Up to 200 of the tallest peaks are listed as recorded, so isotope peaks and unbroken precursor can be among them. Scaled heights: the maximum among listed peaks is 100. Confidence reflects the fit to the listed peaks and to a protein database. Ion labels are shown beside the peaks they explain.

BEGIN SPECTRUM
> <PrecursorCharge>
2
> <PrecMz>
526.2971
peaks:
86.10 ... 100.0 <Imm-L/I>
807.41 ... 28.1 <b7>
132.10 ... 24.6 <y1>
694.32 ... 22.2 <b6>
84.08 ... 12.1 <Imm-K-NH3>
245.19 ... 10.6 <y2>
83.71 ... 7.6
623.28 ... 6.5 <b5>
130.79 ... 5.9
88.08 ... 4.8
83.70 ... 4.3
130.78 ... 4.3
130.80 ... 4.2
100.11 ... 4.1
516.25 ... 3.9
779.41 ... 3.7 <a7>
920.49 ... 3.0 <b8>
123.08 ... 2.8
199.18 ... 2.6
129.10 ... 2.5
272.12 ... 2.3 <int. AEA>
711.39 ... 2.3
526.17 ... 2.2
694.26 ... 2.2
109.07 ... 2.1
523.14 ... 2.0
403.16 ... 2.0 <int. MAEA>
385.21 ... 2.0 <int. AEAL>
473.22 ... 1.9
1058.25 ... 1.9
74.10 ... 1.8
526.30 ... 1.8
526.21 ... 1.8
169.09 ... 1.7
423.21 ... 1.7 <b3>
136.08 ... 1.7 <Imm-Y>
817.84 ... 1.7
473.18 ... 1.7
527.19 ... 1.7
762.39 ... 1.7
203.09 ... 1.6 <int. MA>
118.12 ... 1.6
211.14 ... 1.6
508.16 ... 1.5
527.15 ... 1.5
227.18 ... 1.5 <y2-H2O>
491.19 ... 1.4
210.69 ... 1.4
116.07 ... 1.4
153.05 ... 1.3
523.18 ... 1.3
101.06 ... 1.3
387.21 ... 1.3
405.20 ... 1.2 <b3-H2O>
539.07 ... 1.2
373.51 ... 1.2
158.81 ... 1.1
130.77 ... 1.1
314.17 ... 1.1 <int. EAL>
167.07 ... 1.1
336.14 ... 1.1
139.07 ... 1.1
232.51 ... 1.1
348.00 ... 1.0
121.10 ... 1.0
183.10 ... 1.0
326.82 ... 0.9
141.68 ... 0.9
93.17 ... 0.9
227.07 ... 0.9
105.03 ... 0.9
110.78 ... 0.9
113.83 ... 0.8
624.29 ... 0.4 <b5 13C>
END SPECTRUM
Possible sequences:
1. KYMAEALLL (confidence 0.99)
Mods: none
Calculated monoisotopic mass: 1050.5784 Da
Mass error: +1.2 ppm
Backbone bonds with an ion: 5 of 8
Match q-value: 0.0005
Organism: Homo sapiens
Residues whose order the peaks leave open: K1-M3, A4-E5

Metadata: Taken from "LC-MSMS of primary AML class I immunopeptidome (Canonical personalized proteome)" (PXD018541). The sample was prepared from Homo sapiens. Conditions of this sample: material: leukemic blasts; clinical group: acute myeloid leukemia; extract: MHC class I peptides. There was no protease digestion in this experiment. Spectrometer: Q Exactive HF.